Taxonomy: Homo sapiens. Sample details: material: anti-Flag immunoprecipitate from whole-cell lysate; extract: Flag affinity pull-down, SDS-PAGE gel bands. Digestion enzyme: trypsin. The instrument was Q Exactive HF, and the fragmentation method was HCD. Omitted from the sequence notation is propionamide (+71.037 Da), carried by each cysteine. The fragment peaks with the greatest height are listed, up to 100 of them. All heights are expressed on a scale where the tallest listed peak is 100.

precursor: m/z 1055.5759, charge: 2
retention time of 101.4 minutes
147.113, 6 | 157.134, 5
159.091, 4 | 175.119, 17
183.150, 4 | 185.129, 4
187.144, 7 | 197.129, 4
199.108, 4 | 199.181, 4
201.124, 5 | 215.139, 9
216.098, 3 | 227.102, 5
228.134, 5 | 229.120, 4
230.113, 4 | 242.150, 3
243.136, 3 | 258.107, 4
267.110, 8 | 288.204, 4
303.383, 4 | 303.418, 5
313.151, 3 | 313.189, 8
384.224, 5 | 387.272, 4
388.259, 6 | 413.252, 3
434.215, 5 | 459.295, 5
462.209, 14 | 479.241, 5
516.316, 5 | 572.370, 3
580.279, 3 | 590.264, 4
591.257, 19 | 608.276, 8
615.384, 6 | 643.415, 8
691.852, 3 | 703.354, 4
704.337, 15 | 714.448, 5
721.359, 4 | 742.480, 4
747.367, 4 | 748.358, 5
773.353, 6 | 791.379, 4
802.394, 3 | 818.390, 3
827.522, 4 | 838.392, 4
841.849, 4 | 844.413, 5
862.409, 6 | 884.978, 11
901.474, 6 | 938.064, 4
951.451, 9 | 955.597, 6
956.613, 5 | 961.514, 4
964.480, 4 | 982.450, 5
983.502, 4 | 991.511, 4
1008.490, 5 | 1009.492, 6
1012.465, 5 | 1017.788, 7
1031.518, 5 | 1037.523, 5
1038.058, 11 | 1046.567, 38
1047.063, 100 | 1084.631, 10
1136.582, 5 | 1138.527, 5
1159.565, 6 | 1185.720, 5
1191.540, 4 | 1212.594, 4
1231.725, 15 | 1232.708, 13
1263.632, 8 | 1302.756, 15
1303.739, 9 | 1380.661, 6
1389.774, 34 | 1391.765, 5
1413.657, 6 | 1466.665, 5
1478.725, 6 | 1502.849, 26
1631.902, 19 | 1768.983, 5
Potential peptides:
  QGGVHELSAFEQLVVELVR | 0.99
Share of listed intensity explained: 60%; Bond coverage: 14 of 18; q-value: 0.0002; Source protein: Bromodomain adjacent to zinc finger domain protein 1A (BAZ1A, Q9NRL2); Taxon: Homo sapiens; Measured neutral mass: 2109.137 Da
Labelled peaks:
ion	m/z
y1	175.12
int(LS)	201.12
int(EL-CO)	215.14
int(VE)	229.12
int(EQ-CO)	230.11
int(QL)	242.15
int(EL)	243.14
int(EQ)	258.11
int(HE)	267.11
y3	387.27
b5-NH3	462.21
b5	479.24
y4	516.32
b6-H2O	590.26
b6-NH3	591.26
b6	608.28
y5	615.38
b7-H2O	703.35
b7-NH3	704.34
y6	714.45
b7	721.36
b8-NH3	791.38
y7	827.52
b9-NH3	862.41
y15(2+)	884.98
y8	955.60
b10-H2O	1008.49
b10-NH3	1009.49
parent-H2O(2+)	1046.57
parent-NH3(2+)	1047.06
y9	1084.63
b11-NH3	1138.53
y10	1231.73
y11	1302.76
y12	1389.77
b14-NH3	1478.73
y13	1502.85
y14	1631.90
y15	1768.98